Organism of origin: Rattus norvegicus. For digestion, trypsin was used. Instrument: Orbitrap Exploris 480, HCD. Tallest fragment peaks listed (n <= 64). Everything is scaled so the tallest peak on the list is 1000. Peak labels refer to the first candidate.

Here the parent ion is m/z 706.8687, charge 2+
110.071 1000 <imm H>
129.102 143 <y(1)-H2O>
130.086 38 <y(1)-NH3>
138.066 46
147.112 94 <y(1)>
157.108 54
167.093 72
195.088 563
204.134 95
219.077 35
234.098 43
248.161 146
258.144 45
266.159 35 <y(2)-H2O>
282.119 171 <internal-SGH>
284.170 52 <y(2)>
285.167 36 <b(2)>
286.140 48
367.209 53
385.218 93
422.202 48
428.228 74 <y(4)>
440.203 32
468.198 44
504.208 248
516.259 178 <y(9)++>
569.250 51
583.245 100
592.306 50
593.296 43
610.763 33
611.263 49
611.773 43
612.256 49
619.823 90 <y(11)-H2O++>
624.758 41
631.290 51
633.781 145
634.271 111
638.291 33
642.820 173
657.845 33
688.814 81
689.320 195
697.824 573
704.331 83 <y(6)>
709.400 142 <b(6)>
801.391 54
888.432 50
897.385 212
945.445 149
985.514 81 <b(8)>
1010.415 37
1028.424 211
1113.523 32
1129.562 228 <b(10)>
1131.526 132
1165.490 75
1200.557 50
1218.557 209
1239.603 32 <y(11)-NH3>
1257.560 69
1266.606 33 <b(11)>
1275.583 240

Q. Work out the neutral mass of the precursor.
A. The value is 1411.723 Da, the product of (m/z − 1.00728) and 2.

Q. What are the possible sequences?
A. RQPVLDFESGHK, 0.99

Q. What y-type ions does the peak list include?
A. y1, y2, y4, y6 and y9.